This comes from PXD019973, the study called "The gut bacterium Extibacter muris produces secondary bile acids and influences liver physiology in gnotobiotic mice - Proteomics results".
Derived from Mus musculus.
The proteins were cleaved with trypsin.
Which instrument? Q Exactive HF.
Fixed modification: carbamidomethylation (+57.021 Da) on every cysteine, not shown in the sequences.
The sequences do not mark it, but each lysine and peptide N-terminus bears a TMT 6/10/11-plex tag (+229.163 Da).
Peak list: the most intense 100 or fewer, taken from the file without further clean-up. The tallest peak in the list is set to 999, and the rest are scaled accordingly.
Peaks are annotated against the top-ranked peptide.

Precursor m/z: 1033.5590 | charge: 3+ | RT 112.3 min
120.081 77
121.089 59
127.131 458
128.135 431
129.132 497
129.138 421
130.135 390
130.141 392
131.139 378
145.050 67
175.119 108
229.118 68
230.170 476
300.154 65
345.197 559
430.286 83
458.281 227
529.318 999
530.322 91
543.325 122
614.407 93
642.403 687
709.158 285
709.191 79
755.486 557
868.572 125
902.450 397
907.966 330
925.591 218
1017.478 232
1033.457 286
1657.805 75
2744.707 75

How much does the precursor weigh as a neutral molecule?
It comes to 3097.655 Da, via (m/z − 1.00728) × 3.

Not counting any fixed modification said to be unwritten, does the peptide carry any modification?
Nope.

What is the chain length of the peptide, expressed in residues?
Number of residues: 24.

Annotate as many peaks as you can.
175.119 y1; 543.325 y5; 902.450 y8; 1017.478 y9; 907.966 y14^2; 345.197 b1; 458.281 b2; 529.318 b3; 642.403 b4; 755.486 b5; 868.572 b6; 925.591 b7; 430.286 a2; 614.407 a4; 229.118 int(LD); 230.170 intact tag; 127.131 tag reporter; 128.135 tag reporter; 129.132 tag reporter; 129.138 tag reporter; 130.135 tag reporter; 130.141 tag reporter; 131.139 tag reporter; 530.322 b3 M+1

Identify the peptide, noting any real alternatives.
DLAILLGMLDPVEKDDNNMPVTAR, near certain, 99%

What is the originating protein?
Peroxiredoxin-6 (Prdx6, O08709), residues 109 to 132.